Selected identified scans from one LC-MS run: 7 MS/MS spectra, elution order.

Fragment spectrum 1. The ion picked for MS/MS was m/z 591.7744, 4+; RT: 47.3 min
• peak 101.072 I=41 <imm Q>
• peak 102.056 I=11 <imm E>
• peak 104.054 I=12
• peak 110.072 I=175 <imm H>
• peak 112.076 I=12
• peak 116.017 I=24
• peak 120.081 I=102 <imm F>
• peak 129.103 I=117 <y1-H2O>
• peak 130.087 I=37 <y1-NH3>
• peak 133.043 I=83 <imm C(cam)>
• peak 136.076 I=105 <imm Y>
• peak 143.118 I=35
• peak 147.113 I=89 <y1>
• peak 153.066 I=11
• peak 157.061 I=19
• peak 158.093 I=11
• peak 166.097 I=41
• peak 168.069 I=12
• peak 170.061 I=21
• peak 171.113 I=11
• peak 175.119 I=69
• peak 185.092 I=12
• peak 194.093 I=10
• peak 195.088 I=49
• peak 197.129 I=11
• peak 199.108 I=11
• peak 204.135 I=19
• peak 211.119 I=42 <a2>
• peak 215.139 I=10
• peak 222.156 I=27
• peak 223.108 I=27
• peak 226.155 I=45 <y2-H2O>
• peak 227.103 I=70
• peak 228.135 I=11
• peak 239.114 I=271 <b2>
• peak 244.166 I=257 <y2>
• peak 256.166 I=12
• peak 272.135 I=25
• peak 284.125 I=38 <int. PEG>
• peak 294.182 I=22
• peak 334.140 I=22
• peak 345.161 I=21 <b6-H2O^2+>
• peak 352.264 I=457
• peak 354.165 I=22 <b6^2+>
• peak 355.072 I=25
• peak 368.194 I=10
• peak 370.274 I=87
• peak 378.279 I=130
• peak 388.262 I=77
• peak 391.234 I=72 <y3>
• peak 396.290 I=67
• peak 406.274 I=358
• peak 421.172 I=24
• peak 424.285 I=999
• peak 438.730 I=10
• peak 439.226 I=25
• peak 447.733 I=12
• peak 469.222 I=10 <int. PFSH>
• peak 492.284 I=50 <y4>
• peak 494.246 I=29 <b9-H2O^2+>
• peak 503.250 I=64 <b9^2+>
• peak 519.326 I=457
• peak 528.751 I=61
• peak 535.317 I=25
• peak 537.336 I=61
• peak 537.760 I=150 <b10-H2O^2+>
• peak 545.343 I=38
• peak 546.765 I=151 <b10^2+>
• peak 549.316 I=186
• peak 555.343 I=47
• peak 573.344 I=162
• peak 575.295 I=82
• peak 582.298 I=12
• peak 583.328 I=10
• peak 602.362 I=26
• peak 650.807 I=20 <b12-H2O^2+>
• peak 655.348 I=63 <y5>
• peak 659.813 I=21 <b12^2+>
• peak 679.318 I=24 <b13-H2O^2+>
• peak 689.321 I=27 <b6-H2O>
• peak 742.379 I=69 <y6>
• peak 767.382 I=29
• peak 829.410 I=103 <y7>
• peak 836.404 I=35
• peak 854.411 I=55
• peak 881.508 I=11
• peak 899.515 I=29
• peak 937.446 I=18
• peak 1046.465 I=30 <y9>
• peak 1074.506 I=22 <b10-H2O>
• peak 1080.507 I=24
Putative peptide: HTPFSHLGQSPEGC[Carbamidomethyl]SSYTFPK, probability 0.99

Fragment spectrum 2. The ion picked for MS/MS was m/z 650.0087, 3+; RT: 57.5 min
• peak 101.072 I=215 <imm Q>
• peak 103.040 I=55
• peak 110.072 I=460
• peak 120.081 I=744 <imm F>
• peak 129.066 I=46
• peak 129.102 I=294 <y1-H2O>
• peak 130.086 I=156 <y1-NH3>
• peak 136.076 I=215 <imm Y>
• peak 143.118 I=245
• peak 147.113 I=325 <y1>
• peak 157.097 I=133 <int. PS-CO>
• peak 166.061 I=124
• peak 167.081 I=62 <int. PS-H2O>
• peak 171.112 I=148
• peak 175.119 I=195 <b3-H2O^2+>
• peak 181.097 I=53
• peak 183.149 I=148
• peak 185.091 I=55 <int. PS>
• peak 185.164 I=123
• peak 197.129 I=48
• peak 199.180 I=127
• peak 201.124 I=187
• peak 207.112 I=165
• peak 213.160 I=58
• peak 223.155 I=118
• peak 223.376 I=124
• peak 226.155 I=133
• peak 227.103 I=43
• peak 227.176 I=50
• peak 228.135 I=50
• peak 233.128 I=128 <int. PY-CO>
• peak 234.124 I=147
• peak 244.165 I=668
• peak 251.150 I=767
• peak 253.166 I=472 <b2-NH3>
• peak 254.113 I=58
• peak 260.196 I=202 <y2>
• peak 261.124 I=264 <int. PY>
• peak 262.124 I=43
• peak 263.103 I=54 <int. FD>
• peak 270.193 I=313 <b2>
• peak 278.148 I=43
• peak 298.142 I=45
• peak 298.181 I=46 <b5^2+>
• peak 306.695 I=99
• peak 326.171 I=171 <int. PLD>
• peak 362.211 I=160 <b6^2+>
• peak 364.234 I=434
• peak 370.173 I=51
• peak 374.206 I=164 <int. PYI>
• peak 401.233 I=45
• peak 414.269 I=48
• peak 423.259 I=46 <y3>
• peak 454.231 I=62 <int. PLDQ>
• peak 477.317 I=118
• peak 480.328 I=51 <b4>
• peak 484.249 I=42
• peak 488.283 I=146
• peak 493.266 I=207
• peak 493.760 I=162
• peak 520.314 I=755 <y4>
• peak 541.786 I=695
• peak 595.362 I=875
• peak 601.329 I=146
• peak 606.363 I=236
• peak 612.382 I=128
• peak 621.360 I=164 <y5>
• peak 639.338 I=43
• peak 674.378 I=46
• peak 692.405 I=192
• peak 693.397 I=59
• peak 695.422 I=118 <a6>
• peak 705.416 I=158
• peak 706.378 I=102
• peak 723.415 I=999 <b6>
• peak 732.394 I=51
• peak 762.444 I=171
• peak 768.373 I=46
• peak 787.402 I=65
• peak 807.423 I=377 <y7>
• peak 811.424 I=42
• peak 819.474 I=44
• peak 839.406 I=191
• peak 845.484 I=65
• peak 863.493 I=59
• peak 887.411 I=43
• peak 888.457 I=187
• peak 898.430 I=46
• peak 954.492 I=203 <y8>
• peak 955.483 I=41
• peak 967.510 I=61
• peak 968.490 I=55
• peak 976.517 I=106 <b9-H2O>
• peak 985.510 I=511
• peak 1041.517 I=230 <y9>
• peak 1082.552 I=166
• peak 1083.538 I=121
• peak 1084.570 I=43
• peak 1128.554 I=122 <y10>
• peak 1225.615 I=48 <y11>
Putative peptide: IRPLDQPSSFDATPYIK, probability 0.99

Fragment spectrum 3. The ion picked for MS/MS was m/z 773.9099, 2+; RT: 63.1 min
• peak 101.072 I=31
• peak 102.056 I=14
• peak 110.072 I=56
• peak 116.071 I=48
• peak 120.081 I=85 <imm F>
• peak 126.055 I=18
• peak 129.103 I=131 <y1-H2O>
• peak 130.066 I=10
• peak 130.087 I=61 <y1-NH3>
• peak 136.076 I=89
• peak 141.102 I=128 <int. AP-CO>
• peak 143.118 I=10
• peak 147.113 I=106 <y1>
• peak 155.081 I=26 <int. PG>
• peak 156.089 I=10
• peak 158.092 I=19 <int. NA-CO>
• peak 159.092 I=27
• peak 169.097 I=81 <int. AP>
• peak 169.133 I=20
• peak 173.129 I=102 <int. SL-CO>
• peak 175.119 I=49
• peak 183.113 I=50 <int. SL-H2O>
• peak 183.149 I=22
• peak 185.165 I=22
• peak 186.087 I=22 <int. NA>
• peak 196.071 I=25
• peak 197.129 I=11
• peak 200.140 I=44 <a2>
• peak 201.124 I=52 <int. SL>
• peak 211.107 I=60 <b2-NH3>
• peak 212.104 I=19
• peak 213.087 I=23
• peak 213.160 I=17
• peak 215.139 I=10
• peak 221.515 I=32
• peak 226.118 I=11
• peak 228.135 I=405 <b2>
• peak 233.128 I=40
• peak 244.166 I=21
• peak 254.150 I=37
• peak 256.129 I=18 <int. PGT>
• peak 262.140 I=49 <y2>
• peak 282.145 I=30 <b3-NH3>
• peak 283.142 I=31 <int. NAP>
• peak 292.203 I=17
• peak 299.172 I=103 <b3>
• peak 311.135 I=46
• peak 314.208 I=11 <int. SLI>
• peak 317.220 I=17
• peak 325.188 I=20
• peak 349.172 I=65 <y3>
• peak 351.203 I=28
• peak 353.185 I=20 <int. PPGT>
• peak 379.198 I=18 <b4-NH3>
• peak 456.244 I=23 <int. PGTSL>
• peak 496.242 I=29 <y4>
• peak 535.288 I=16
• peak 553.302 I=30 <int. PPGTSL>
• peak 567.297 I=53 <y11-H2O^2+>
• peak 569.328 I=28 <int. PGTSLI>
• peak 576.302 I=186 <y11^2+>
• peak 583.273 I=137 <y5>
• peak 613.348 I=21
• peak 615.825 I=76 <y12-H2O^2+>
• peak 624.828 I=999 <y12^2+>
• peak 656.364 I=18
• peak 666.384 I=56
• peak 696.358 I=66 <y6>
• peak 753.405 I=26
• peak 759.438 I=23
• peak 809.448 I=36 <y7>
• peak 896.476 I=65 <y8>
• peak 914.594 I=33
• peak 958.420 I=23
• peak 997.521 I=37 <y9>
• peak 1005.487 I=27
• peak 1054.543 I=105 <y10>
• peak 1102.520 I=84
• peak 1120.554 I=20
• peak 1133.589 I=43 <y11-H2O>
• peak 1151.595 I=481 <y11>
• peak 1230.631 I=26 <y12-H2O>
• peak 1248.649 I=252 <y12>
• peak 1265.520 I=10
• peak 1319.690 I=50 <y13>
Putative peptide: LNAPPGTSLISFSDK, probability 0.99

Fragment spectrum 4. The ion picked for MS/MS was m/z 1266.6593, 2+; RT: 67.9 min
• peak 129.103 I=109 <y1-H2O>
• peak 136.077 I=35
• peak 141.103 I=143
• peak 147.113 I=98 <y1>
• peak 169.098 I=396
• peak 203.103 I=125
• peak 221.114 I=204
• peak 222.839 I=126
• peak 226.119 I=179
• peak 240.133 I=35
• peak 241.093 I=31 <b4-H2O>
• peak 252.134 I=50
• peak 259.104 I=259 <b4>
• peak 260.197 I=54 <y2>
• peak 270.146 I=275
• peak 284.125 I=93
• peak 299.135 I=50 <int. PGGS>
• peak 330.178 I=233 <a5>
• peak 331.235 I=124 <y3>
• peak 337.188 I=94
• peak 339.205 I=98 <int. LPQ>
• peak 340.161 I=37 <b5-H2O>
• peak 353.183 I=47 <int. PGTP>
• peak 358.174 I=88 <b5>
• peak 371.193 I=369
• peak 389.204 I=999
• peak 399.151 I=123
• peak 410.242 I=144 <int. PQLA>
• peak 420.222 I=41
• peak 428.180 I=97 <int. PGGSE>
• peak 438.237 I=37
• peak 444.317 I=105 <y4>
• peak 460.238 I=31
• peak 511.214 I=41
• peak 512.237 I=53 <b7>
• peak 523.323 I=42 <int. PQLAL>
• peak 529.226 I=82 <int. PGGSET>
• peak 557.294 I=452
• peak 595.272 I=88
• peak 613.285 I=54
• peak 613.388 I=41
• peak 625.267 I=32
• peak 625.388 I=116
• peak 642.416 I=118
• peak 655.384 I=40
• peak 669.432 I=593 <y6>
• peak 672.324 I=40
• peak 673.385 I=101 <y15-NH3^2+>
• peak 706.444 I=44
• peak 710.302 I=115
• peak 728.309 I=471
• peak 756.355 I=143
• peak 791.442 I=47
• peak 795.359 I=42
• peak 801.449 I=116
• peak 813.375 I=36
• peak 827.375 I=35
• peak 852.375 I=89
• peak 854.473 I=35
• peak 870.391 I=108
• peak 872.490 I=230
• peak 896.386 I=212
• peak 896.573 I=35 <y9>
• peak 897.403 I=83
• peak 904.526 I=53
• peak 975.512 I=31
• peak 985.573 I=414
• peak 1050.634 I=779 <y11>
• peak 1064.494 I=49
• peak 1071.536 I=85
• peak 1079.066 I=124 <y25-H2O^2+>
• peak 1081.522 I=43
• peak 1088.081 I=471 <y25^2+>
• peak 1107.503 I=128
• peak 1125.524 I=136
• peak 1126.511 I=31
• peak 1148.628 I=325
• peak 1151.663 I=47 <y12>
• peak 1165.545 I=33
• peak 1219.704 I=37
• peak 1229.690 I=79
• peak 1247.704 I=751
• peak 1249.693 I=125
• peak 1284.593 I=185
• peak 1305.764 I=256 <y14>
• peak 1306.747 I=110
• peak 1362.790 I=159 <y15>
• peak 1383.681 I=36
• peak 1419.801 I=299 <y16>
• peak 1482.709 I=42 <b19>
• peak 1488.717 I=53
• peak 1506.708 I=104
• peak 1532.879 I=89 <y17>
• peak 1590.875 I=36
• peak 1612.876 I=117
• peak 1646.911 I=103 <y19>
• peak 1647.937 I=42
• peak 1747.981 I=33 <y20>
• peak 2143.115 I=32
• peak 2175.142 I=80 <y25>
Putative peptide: SGGGVPGGSETGGLGGPGTPGGGLPQLALK, probability 0.99

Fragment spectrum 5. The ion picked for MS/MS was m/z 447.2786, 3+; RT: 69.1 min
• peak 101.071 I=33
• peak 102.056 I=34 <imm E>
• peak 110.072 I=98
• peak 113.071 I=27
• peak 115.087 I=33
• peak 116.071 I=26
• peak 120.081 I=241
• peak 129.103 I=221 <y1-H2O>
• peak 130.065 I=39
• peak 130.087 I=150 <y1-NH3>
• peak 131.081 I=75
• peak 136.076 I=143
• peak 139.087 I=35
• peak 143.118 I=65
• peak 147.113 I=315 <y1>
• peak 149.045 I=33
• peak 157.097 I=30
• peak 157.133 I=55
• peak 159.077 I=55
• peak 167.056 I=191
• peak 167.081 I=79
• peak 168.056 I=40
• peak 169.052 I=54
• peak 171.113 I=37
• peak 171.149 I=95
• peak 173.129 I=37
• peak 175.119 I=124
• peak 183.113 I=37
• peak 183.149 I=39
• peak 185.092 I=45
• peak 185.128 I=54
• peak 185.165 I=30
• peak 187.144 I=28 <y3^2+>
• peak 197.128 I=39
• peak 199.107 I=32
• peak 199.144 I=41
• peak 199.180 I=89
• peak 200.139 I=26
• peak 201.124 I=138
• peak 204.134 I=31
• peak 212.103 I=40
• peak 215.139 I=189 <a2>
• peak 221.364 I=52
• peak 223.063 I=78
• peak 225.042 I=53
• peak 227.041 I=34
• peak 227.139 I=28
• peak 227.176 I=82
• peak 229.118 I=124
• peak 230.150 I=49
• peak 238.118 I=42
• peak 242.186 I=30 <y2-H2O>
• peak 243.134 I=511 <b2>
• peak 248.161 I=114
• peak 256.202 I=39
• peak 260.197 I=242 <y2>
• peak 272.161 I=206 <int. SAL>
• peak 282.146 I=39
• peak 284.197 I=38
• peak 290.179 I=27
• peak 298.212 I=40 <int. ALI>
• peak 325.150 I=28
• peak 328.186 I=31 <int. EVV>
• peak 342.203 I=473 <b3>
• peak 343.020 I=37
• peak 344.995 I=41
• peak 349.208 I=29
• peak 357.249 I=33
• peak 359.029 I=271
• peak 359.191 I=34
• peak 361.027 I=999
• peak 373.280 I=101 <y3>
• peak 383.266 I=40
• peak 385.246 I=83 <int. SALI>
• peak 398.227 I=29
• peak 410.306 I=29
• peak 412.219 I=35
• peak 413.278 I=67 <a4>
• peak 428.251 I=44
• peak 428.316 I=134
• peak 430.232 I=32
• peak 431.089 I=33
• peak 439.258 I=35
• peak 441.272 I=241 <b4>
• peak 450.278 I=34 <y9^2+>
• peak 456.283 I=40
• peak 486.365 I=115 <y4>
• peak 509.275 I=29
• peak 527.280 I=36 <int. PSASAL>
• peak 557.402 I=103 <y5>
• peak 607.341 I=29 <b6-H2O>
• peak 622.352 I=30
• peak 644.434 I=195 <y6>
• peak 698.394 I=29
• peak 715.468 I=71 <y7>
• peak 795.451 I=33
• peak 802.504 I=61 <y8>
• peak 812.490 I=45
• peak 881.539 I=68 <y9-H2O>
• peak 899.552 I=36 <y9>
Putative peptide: IEVVPSASALIIK, probability 0.99

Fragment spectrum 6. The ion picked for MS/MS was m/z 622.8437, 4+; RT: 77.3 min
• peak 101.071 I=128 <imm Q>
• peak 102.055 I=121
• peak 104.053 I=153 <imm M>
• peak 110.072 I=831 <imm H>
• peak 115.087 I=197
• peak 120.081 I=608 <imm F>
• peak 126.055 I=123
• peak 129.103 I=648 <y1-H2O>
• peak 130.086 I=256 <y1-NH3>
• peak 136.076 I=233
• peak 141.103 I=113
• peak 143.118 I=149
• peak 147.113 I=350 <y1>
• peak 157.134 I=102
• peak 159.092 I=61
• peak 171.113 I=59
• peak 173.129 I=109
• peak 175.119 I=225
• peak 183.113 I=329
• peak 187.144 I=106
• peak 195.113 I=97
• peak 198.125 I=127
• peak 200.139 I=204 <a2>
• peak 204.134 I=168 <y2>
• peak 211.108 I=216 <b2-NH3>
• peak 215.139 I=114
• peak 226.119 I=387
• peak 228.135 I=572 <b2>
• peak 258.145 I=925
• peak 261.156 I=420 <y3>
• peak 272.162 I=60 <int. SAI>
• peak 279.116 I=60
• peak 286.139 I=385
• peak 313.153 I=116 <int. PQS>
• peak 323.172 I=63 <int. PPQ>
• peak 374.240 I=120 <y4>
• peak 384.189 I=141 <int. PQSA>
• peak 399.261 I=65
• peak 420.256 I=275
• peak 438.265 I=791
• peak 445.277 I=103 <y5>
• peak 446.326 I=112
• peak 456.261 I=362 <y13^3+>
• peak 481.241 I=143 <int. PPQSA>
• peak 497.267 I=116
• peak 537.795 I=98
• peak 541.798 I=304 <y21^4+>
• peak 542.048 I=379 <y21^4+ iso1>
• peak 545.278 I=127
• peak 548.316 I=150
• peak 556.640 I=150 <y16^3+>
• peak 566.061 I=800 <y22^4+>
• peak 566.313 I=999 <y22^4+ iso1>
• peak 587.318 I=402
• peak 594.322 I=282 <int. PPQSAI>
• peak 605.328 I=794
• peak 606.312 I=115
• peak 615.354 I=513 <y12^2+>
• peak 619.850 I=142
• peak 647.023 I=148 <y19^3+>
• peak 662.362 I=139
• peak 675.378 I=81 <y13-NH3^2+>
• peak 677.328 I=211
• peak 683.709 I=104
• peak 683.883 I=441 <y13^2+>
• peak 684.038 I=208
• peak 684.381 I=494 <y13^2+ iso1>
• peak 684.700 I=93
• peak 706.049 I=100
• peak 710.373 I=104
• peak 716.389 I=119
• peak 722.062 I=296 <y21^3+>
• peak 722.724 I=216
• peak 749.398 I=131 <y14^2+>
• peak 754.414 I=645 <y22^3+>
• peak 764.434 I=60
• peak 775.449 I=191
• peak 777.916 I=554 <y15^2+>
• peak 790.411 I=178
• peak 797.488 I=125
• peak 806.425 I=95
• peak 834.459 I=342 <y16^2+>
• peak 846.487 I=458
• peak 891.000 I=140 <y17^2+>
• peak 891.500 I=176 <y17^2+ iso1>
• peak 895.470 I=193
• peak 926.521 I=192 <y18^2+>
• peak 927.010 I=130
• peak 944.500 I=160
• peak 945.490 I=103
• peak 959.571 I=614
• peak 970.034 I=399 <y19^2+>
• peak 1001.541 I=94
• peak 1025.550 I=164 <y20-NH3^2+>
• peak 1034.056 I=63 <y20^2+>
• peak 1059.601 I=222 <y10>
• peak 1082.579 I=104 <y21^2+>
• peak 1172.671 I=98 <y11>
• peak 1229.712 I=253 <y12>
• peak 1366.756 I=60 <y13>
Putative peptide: INPPQSAILGMHGIFDRPVAIGGK, probability 0.99

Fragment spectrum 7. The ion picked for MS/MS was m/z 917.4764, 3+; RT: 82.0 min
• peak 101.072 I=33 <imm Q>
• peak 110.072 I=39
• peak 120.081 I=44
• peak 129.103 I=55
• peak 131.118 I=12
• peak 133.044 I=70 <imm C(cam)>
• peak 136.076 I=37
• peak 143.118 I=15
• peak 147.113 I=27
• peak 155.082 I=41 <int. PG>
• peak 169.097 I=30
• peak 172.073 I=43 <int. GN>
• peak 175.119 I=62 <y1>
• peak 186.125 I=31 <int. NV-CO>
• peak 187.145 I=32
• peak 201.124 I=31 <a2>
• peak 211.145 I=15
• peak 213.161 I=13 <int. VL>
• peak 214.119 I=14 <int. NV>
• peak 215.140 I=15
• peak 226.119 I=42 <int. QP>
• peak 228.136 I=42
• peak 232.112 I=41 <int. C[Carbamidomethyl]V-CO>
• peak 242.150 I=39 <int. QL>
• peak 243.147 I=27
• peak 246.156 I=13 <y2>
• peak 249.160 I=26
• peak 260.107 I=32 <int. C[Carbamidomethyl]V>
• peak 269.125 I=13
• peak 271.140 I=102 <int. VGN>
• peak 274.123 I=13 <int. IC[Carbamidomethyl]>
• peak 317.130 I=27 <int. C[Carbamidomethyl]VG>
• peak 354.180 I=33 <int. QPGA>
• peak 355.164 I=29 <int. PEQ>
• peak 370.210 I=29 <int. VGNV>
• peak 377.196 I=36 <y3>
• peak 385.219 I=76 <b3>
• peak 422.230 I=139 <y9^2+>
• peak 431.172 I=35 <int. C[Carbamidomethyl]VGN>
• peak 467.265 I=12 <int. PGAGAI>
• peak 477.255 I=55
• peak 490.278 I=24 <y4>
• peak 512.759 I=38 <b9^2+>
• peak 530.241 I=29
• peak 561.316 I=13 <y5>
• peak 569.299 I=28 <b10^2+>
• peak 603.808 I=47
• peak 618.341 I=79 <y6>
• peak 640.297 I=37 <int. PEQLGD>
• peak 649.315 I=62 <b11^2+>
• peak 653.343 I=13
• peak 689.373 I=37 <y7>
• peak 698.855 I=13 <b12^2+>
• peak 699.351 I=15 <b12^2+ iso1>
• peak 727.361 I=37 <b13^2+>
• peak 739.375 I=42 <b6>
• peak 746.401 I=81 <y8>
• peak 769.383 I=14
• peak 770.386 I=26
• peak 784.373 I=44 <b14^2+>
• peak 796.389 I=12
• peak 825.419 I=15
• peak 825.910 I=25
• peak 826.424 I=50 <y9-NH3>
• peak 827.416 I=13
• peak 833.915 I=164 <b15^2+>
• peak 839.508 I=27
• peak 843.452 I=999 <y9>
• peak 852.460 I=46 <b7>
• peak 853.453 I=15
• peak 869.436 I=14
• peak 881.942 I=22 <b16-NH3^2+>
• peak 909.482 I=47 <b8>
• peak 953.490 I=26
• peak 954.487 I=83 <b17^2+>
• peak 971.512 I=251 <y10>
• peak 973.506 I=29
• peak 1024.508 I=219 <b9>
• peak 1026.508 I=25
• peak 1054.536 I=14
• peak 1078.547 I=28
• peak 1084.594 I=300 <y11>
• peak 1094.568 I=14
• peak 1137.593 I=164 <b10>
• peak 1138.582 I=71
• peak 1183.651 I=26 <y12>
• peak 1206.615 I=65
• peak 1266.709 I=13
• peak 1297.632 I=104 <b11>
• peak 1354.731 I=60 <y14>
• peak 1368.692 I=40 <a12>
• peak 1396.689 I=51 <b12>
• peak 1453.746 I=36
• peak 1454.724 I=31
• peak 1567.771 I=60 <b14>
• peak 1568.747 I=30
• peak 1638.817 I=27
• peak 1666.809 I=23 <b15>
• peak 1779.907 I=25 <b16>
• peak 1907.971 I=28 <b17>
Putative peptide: N[Deamidated]LRPEQLGDIC[Carbamidomethyl]VGNVLQPGAGAIMAR, probability 0.90; alternatively NLRPEQ[Deamidated]LGDIC[Carbamidomethyl]VGNVLQPGAGAIMAR, probability 0.05

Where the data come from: Sample source (organism): Homo sapiens. Recorded for this sample: material: liver tissue; method: LC-MS/MS, Q Exactive HF. Fragmentation technique: HCD.